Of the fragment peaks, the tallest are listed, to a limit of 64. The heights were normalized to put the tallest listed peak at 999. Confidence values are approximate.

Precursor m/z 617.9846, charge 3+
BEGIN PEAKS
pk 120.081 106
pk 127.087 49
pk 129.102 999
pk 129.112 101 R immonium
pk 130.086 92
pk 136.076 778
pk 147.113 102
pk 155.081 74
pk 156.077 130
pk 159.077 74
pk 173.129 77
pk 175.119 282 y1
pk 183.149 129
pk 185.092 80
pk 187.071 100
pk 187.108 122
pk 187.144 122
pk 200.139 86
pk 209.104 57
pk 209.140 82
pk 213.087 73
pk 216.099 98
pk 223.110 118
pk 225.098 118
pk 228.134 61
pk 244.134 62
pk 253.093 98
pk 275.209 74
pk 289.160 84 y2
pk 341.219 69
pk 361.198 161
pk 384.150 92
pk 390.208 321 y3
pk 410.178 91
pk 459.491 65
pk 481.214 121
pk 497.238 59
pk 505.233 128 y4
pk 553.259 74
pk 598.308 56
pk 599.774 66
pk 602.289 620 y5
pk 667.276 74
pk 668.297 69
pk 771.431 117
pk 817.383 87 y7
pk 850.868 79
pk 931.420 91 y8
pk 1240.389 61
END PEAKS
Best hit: KVLDHNTLNNTPDTNR
Confidence: probable
Modifications: none | Molecular formula: C76H126N26O28 | Calculated monoisotopic mass: 1850.9235 Da | Precursor error: +4.6 ppm | Matched intensity: 25% | Backbone bonds with an ion: 7 of 15 | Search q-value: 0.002 | Neutral mass: 1850.932 Da | Order not fixed by the main ion series: K1-L8, N10-T11

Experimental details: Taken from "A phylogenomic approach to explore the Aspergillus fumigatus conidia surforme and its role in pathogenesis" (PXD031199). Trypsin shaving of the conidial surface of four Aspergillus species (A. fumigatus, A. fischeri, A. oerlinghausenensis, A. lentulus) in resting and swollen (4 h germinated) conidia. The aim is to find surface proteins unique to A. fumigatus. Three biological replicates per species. The sample: material: conidial surface peptides (trypsin shaving); medium: potato dextrose agar. The proteins were cleaved with trypsin. The mass spectrometer used for acquisition was Q Exactive HF.